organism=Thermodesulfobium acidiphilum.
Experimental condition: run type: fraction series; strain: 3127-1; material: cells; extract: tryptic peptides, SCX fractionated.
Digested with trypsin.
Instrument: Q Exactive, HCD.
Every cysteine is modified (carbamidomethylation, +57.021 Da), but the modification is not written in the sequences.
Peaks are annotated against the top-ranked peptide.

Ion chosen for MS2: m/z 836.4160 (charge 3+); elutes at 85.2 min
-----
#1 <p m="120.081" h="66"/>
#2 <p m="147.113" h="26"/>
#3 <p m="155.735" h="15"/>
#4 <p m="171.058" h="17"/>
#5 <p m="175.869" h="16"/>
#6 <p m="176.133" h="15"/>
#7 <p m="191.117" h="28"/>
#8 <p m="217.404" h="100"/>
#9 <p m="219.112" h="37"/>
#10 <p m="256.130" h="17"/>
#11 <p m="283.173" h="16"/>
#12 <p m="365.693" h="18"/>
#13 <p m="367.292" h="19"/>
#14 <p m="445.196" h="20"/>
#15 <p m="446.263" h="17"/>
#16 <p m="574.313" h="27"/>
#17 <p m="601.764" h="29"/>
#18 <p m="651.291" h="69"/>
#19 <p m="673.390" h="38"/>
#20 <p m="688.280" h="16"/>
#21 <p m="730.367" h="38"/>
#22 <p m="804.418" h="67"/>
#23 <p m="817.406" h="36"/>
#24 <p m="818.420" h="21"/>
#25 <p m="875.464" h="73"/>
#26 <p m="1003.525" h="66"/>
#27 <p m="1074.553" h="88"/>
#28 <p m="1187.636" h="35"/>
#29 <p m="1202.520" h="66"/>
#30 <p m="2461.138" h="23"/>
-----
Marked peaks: y1 at 147.113; y4 at 446.263; y5 at 574.313; y6 at 673.390; y7 at 804.418; y8 at 875.464; y9 at 1003.525; y10 at 1074.553; y11 at 1187.636; b4 at 445.196; b7 at 688.280; b13-H2O at 1202.520
Sequence: TN[Deamidated]DIAGDGTTTATVLAQAMVQEGLK selected as M+1 (very likely)
Mods: deamidation on N2; Chemical formula: C104H176N28O41S; Theoretical neutral mass: 2505.2268 Da; Species: Thermodesulfobium acidiphilum; Measured neutral mass: 2506.226 Da (M+1 peak)